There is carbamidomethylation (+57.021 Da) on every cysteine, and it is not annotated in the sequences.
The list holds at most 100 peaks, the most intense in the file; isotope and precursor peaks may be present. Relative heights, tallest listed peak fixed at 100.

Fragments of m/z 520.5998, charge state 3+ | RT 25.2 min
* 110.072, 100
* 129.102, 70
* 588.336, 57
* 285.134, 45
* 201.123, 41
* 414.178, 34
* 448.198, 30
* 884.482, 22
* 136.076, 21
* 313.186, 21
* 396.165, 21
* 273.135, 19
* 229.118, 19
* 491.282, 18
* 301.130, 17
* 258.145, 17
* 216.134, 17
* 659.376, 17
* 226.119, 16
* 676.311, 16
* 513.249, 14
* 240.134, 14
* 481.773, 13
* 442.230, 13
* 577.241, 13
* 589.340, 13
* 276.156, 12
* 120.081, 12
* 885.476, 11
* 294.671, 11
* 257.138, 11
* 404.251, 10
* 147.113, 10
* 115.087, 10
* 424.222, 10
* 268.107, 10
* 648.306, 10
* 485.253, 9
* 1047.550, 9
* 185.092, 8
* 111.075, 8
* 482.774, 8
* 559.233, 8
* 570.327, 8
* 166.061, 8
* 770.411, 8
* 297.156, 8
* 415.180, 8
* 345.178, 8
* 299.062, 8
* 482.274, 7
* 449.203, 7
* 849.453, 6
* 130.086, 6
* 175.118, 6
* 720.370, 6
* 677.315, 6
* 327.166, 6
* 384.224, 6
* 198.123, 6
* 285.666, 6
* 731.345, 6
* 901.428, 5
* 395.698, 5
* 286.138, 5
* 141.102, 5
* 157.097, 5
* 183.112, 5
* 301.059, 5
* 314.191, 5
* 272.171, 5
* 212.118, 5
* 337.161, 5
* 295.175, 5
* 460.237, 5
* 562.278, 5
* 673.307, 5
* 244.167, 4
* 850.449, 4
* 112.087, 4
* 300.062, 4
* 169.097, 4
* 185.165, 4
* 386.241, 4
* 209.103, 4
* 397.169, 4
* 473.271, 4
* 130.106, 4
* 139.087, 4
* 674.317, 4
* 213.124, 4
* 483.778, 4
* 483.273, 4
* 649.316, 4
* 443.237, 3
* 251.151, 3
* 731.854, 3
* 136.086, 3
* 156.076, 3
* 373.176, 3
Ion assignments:
- y1 +K, 147.113
- y2 +E, 276.156
- y3 +K, 404.251
- y4 +S, 491.282
- y5 +P, 588.336
- y5++, 294.671
- y6 +A, 659.376
- y8 +PQ, 884.482
- y9 +Y, 1047.550
- b2 +VE, 229.118
- b4 +FH, 513.249
- b5 +Y, 676.311
- b7 +PQ, 901.428
- y1-H2O, 129.102
- y1-NH3, 130.086
- y2-H2O, 258.145
- y3-H2O, 386.241
- y4-H2O, 473.271
- y5-H2O, 570.327
- y5-H2O++, 285.666
- y7-NH3, 770.411
- a2, 201.123
- a4, 485.253
- int AP-CO, 141.102
- int PS-CO, 157.097
- int AP, 169.097
- int PS, 185.092
- int PQ-CO, 198.123
- int SK, 216.134
- int PQ, 226.119
- int FH-CO, 257.138
- int HY-CO, 273.135
- int FH, 285.134
- int PSK-H2O, 295.175
- int PQA, 297.156
- int HY, 301.130
- int PSK, 313.186
- int SKE-H2O, 327.166
- int SKE, 345.178
- int APSK, 384.224
- int EFH-H2O, 396.165
- int EFH, 414.178
- int PSKE, 442.230
- int FHY, 448.198
- int EFHY, 577.241
- immonium H, 110.072
- immonium F, 120.081
- immonium Y, 136.076
- immonium H isotope, 111.075
- y1-H2O isotope, 130.106
- int FH isotope, 286.138
- int PSK isotope, 314.191
- int EFH-H2O isotope, 397.169
- int EFH isotope, 415.180
- int PSKE isotope, 443.237
- int FHY isotope, 449.203
- y5 isotope, 589.340
- b5 isotope, 677.315
Candidate peptides:
* VEFHYPQAPSKEK - firm
Precursor error: -0.3 ppm
Intensity explained: 78%
Bonds covered: 9 of 12
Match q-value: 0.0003

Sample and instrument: Sample: Rattus rattus. Recorded for this sample: material: limb bone; extract: acid-insoluble guanidine hydrochloride extract. enzyme=trypsin. Analysis was carried out on Q Exactive HF.